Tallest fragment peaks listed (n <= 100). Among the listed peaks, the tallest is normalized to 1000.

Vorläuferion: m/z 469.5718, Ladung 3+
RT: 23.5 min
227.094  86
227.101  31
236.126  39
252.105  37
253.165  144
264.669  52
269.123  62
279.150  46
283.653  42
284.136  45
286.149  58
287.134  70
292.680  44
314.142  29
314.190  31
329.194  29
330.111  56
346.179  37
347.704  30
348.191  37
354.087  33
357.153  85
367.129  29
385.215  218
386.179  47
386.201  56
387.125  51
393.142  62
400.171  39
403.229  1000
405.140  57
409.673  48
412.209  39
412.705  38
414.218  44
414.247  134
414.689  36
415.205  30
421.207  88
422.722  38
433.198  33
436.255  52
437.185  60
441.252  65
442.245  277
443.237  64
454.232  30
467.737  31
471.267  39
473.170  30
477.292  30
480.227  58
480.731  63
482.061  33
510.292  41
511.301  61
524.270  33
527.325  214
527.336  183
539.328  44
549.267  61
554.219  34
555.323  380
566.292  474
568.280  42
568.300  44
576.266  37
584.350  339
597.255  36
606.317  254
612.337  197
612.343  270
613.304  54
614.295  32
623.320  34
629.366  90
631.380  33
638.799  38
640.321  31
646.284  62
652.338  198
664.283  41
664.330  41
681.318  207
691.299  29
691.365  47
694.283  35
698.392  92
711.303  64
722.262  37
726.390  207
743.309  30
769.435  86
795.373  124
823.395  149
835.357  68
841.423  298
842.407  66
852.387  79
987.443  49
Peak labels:
| m/z | ion |
|---|---|
| 403.229 | y3 |
| 566.292 | y4 |
| 283.653 | y4(2+) |
| 681.318 | y5 |
| 795.373 | y6 |
| 852.387 | y7 |
| 385.215 | b3 |
| 442.245 | b4 |
| 555.323 | b5 |
| 612.343 | b6 |
| 726.390 | b7 |
| 841.423 | b8 |
| 421.207 | b8(2+) |
| 286.149 | y2-18 |
| 287.134 | y2-17 |
| 386.201 | y3-17 |
| 549.267 | y4-17 |
| 664.283 | y5-17 |
| 835.357 | y7-17 |
| 638.799 | y11-17(2+) |
| 253.165 | b2-17 |
| 823.395 | b8-18 |
| 412.209 | b8-18(2+) |
| 412.705 | b8-17(2+) |
| 987.443 | b9-17 |
| 414.247 | a4 |
| 527.325 | a5 |
| 584.350 | a6 |
| 698.392 | a7 |
| 393.142 | internal NDY |
Best candidate: LRDGLGNDYVER
Conf.: secure
Other possibilities: n/a
PTMs: none
Elemental formula: C59H95N19O21
Theoretical neutral mass: 1405.6950 Da
Protein: site-specific DNA-methyltransferase (adenine-specific) (CCNA_00869, A0A0H3C6H9)
Position in protein: 533-544
Species: Caulobacter vibrioides
Precursor neutral mass: 1405.694 Da
Order not shown by the fragments: L1-D3, V10-R12

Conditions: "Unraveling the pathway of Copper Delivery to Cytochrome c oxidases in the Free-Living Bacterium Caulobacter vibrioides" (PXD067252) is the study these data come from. Sampled organism(s): Caulobacter vibrioides NA1000. Conditions of this sample: strain: NA1000; material: whole cells. Protease: trypsin. Instrument | timsTOF Pro.